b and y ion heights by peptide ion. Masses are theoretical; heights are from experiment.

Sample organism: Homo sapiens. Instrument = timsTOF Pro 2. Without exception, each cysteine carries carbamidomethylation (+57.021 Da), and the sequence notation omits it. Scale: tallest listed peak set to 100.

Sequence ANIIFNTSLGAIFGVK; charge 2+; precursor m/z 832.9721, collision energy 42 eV
```
	299.17,100% b3
	412.26,18% b4
	450.27,75% y4
	559.32,34% b5
	563.36,25% y5
	634.39,24% y6
	673.37,18% b6
	691.41,77% y7
	774.41,19% b7
	804.50,88% y8
	891.53,49% y9
	974.53,11% b9
	992.58,36% y10
	1031.55,18% b10
	1102.59,15% b11
	1106.62,75% y11
	1253.69,40% y12
	1366.77,35% y13
```

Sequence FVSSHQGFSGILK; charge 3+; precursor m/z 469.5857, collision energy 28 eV
```
	260.20,31% y2
	430.30,20% y4
	493.77,40% y9^2
	517.33,45% y5
	537.29,66% y10^2
	580.81,100% y11^2
	630.34,40% y12^2
	664.40,16% y6
	721.42,51% y7
	743.35,23% b7
	849.48,41% y8
	977.45,11% b9
	1073.57,22% y10
```

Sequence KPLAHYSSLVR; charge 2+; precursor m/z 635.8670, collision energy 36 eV
```
	339.24,100% b3
	410.28,52% b4
	474.30,78% y4
	547.34,55% b5
	561.34,40% y5
	710.40,100% b6
	724.40,78% y6
	861.46,51% y7
	884.46,41% b8
	932.49,40% y8
	1045.58,40% y9
	1096.61,24% b10
	1142.63,21% y10
```

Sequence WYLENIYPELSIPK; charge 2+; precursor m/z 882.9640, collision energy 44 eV
```
	350.15,61% b2
	444.28,20% y4
	463.23,66% b3
	592.28,97% b4
	686.41,28% y6
	706.32,56% b5
	783.46,100% y7
	819.40,50% b6
	946.52,81% y8
	982.47,23% b7
	1059.61,46% y9
	1173.65,20% y10
	1302.69,51% y11
	1408.68,36% b11
	1415.78,13% y12
```

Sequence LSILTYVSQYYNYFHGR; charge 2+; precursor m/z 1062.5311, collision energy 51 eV
```
	232.14,66% y2
	314.21,81% b3
	369.20,80% y3
	516.27,90% y4
	528.34,56% b5
	679.33,50% y5
	691.40,45% b6
	790.47,46% b7
	793.37,86% y6
	877.50,53% b8
	956.44,51% y7
	1005.56,90% b9
	1119.50,69% y8
	1247.56,100% y9
	1331.69,31% b11
	1334.59,25% y10
	1433.66,40% y11
	1596.72,15% y12
	1697.77,62% y13
```

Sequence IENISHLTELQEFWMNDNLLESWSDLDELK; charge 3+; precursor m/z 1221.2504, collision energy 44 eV
```
	504.27,59% y4
	704.36,68% b12^2
	807.44,56% b7
	819.41,40% y7
	838.90,62% y14^2
	961.45,8% y16^2
	993.47,100% b16^2
	1092.52,46% y9
	1128.02,49% y18^2
	1164.55,46% b19^2
	1221.09,79% b20^2
	1221.56,38% y10
	1334.65,73% y11
	1428.16,51% y23^2
	1561.77,36% y13
	1579.74,73% b26^2
```

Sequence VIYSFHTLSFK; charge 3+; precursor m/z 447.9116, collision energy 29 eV
```
	294.18,43% y2
	366.71,48% y6^2
	381.21,24% y3
	440.24,60% y7^2
	481.26,55% b8^2
	483.76,100% y8^2
	494.30,42% y4
	565.29,48% y9^2
	595.34,66% y5
	610.32,22% b5
	732.40,93% y6
	879.47,52% y7
	966.50,49% y8
	1048.55,5% b9
	1129.57,18% y9
```

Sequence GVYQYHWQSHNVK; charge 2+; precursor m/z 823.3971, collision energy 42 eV
```
	360.22,70% y3
	448.22,100% b4
	584.32,76% y5
	611.28,50% b5
	712.37,51% y6
	748.34,42% b6
	898.45,64% y7
	934.42,46% b7
	1035.51,18% y8
	1062.48,33% b8
	1198.58,46% y9
	1489.70,18% y11
```

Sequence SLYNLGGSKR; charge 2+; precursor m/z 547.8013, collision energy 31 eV
```
	364.19,97% b3
	447.27,100% y4
	504.29,40% y5
	617.37,68% y6
	731.42,74% y7
	894.48,64% y8
```